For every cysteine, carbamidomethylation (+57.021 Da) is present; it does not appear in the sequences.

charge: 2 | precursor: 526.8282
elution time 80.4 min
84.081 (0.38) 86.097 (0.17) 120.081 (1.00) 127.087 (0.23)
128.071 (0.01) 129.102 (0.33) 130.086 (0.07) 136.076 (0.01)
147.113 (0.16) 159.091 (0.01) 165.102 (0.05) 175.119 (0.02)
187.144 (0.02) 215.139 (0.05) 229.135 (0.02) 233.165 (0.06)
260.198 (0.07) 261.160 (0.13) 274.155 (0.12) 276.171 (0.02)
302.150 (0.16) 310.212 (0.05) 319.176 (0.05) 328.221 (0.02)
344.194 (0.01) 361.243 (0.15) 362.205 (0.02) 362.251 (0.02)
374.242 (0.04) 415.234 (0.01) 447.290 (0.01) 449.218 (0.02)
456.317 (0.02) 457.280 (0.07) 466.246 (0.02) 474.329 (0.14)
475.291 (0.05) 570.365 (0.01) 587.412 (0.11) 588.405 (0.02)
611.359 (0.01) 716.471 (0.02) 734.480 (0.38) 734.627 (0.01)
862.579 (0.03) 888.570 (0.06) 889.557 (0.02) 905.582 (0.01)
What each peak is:
147.11 → y1
260.20 → y2
361.24 → y3
474.33 → y4
587.41 → y5
734.48 → y6
905.58 → y7
319.18 → b2
466.25 → b3
129.10 → y1-H2O
130.09 → y1-NH3
456.32 → y4-H2O
716.47 → y6-H2O
302.15 → b2-NH3
449.22 → b3-NH3
187.14 → int. LT-CO
215.14 → int. LT
233.17 → int. FL-CO
261.16 → int. FL
310.21 → int. LLT-H2O
328.22 → int. LLT
374.24 → int. FLL
475.29 → int. FLLT
84.08 → immonium K-NH3
86.10 → immonium L/I
120.08 → immonium F
Leading candidate: FK(carb)FLLTLK
Match probability: 90%
Formula: C53H85N11O11; Calculated monoisotopic mass: 1051.6430 Da; Source protein: Uncharacterized protein (DPMN_026950, A0A9D4RET4); Location: 182-189; Taxon: Dreissena polymorpha; Order taken from the database: none

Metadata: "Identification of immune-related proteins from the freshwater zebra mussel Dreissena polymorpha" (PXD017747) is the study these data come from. The specimen is from Dreissena polymorpha. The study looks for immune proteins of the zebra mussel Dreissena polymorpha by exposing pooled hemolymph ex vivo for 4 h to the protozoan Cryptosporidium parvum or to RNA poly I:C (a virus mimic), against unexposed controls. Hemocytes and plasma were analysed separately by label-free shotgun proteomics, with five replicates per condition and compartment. Digested with trypsin. The data come from Q Exactive HF.